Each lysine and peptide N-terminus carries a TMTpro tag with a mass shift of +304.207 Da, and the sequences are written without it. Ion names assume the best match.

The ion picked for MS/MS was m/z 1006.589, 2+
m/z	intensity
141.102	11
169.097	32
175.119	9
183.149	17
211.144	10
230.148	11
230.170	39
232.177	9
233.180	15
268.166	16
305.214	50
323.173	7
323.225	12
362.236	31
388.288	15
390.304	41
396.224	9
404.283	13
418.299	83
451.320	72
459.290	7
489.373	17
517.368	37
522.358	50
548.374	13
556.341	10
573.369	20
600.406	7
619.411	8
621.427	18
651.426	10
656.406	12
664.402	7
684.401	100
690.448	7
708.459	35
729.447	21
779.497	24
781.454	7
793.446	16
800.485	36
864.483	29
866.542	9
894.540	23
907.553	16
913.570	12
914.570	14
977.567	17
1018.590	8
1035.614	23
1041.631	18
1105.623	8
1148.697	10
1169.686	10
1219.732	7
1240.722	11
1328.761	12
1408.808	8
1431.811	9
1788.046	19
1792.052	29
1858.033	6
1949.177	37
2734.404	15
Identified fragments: 451.32 y1, 522.36 y2, 621.43 y3, 708.46 y4, 779.50 y5, 907.55 y6, 1035.61 y7, 1148.70 y8, 1219.73 y9, 418.30 b1, 517.37 b2, 664.40 b3, 793.45 b4, 864.48 b5, 977.57 b6, 1105.62 b7, 690.45 y4-H2O, 1018.59 y7-NH3, 1431.81 y11-CH4SO, 600.41 b3-CH4SO, 729.45 b4-CH4SO, 800.49 b5-CH4SO, 913.57 b6-CH4SO, 1041.63 b7-CH4SO, 1169.69 b8-CH4SO, 1240.72 b9-CH4SO, 390.30 a1, 489.37 a2, 305.21 tag ion
Match: IVM(ox)EAIQQASVAK
Est. probability: 99%
Alternative assignments: -
Mods: oxidation on M3 | Elemental formula: C76[13C]14H156N18[15N]4O26S | Theoretical neutral mass: 2011.1633 Da | Bond coverage: 12 of 12 | Protein: Polyribonucleotide nucleotidyltransferase 1, mitochondrial (PNPT1, Q8TCS8) | Taxon: Homo sapiens | Precursor neutral mass: 2011.163 Da | Stretches of unproven order: none

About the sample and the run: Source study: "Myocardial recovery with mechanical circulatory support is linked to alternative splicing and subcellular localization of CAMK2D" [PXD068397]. Organism(s): Homo sapiens. The study seeks molecular signatures of myocardial recovery (reverse remodeling) after left ventricular assist device support in heart failure. Paired pre- and post-LVAD myocardial samples from responders and non-responders, plus non-failing control hearts, were profiled by RNA-seq and TMT proteomics and phosphoproteomics, with follow-up in rodent cardiomyocytes and engineered heart tissues. For digestion, trypsin was used. Measured on Q Exactive HF-X. Fragments with a clear isotope pattern were recalculated as singly charged ions.